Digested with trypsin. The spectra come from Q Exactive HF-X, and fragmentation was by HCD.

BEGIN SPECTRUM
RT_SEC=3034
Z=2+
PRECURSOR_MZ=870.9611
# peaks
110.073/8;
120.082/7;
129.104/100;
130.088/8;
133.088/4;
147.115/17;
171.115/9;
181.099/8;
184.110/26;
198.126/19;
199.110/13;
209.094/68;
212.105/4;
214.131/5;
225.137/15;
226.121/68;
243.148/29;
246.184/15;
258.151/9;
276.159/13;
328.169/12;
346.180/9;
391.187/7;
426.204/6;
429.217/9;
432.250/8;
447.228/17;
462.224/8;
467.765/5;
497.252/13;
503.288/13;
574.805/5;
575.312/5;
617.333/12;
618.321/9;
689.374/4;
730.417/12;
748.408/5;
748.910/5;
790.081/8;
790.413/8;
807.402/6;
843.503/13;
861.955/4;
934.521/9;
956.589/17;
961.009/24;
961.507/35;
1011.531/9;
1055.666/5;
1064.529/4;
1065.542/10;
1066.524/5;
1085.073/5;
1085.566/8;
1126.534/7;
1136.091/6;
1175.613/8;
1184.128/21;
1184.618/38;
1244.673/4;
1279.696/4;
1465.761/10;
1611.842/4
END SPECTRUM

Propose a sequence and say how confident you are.
GRPADNPLIMTIADEK (very strong, 99%)

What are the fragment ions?
129.10	y1-18
130.09	y1-17
147.12	y1
214.13	b2
258.15	y2-18
276.16	y2
391.19	y3
462.22	y4
467.77	b9^2
497.25	b5
574.81	b11-18^2
575.31	y5
807.40	y7
861.96	precursor-18^2
934.52	b9
1244.67	y11
1279.70	b12
1465.76	b14

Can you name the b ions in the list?
b2, b5, b9, b12 and b14.

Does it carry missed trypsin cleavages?
Zero missed sites.

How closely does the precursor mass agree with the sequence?
Computed m/z 870.9511, giving +11.5 ppm error.